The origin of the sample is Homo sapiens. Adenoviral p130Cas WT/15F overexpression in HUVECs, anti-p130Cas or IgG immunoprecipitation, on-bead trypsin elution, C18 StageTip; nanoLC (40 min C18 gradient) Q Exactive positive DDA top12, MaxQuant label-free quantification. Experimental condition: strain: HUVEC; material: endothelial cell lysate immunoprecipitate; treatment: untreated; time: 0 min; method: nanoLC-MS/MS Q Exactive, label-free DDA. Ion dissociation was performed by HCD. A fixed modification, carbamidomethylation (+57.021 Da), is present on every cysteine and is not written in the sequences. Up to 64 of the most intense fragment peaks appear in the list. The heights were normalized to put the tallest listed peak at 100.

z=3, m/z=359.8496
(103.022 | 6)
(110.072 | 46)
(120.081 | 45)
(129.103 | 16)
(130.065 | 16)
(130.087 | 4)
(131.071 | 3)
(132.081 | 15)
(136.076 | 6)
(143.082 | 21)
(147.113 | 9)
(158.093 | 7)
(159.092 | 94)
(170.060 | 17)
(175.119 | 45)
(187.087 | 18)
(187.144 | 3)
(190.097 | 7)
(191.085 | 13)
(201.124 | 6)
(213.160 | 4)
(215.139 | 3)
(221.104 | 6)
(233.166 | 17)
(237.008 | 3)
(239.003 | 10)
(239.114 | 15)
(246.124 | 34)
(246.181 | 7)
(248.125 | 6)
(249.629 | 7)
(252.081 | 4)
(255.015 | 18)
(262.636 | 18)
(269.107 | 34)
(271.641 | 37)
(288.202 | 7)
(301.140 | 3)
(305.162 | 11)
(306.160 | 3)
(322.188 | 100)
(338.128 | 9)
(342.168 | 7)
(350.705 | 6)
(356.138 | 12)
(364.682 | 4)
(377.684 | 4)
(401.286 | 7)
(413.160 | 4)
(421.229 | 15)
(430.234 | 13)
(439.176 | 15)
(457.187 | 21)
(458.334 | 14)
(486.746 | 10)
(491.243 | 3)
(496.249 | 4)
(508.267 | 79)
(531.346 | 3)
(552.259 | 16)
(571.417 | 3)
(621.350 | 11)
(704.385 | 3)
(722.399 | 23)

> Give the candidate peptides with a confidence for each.
#1 SMHTLWFR, probability 0.99

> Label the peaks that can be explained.
175.119 is y1+, 322.188 is y2+, 508.267 is y3+, 621.350 is y4+, 722.399 is y5+, 430.234 is y6++, 356.138 is b3+, 457.187 is b4+, 158.093 is y1-NH3+, 305.162 is y2-NH3+, 491.243 is y3-NH3+, 246.124 is y3-NH3++, 704.385 is y5-H2O+, 421.229 is y6-H2O++, 486.746 is y7-H2O++, 338.128 is b3-H2O+, 439.176 is b4-H2O+, 552.259 is b5-H2O+, 191.085 is a2+, 187.144 is internal TL-CO, 215.139 is internal TL, 221.104 is internal HT-H2O, 239.114 is internal HT, 269.107 is internal MH, 110.072 is Imm-H, 120.081 is Imm-F, 159.092 is Imm-W